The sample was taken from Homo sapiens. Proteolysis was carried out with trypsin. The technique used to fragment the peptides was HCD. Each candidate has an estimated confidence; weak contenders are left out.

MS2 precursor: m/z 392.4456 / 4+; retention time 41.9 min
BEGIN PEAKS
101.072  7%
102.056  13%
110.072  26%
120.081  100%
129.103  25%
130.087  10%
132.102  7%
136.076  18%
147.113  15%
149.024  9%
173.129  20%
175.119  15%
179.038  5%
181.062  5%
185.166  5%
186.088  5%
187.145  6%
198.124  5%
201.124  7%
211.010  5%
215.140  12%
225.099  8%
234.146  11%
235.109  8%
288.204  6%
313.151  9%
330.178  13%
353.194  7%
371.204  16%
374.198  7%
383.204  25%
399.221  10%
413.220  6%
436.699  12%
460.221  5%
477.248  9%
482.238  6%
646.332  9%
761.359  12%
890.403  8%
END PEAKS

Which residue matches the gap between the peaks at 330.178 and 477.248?
Here the gap is 147.070, a match for phenylalanine (F) with its residue mass of 147.068.

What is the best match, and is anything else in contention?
{"KSNFSLEDFQHSK": "99%"}

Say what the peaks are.
147.113 y1; 234.146 y2; 371.204 y3; 646.332 y5; 761.359 y6; 890.403 y7; 330.178 b3; 477.248 b4; 129.103 y1-H2O; 130.087 y1-NH3; 353.194 y3-H2O; 482.238 y4-NH3; 436.699 y7-H2O 2+; 198.124 b2-H2O; 313.151 b3-NH3; 460.221 b4-NH3; 173.129 SL-CO internal; 201.124 SL internal; 225.099 HS internal; 235.109 FS internal; 101.072 imm Q; 102.056 imm E; 110.072 imm H; 120.081 imm F

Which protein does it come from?
3-keto-steroid reductase/17-beta-hydroxysteroid dehydrogenase 7 (HSD17B7, P56937), residues 176 to 188.

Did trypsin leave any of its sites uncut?
1 altogether: after K1.